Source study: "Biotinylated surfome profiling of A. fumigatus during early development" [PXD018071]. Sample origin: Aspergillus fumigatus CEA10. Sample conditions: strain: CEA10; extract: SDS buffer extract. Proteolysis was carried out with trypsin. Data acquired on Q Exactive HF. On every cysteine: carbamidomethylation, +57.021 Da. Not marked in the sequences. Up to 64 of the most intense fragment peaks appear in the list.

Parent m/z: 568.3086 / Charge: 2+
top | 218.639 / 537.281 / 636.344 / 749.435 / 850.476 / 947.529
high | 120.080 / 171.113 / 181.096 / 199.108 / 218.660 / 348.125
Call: STPTLVGFGTR [0.99]
Formula: C50H82N14O16; Calculated monoisotopic mass: 1134.6033 Da; Precursor mass error: -0.6 ppm; Intensity explained: 78%; Backbone bonds with an ion: 5 of 10; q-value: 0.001; Protein's organism: Aspergillus fumigatus; Precursor neutral mass: 1134.603 Da
Peak labels:
y5: 537.281
y8: 850.476
y6: 636.344
y7: 749.435
y9: 947.529
int. TP-CO: 171.113
int. TP: 199.108
int. TP-H2O: 181.096
imm(F): 120.080